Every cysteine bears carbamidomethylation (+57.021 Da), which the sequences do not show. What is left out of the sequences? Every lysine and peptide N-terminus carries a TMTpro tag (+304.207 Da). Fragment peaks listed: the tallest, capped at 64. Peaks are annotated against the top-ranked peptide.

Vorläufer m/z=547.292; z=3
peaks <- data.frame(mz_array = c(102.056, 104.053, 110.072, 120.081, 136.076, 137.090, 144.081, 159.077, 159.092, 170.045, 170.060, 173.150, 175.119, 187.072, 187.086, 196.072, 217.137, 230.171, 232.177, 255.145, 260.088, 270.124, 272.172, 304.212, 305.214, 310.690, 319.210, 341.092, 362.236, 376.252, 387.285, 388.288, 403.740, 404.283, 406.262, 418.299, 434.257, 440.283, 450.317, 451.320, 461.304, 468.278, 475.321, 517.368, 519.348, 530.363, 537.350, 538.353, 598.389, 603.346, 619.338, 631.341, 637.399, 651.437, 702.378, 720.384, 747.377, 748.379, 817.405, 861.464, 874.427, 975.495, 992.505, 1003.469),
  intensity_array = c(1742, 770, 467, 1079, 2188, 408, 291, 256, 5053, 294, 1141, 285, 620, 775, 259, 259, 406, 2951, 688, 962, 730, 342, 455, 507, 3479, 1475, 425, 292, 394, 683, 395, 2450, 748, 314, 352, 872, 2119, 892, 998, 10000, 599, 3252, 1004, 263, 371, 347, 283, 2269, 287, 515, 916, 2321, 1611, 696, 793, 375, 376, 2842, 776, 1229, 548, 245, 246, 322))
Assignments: 451.320 (y1), 637.399 (y2), 468.278 (b1), 631.341 (b2), 702.378 (b3), 817.405 (b4), 874.427 (b5), 1003.469 (b6), 310.690 (y2-NH3^2), 992.505 (y6-NH3), 440.283 (a1), 603.346 (a2), 159.077 (AD-CO internal), 187.072 (AD internal), 102.056 (E immonium), 136.076 (Y immonium), 159.092 (W immonium), 305.214 (intact tag)
Plausible peptides:
- YYADGEWK, 99%
PTMs: only the fixed ones
Calculated monoisotopic mass: 1638.8539 Da
Precursor neutral mass: 1638.854 Da

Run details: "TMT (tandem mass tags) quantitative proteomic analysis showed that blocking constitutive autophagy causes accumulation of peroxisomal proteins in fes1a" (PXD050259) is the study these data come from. Origin (species): Arabidopsis thaliana. Enzymatic digestion was performed using trypsin. Fragmentation was carried out by HCD, with Q Exactive HF as the instrument.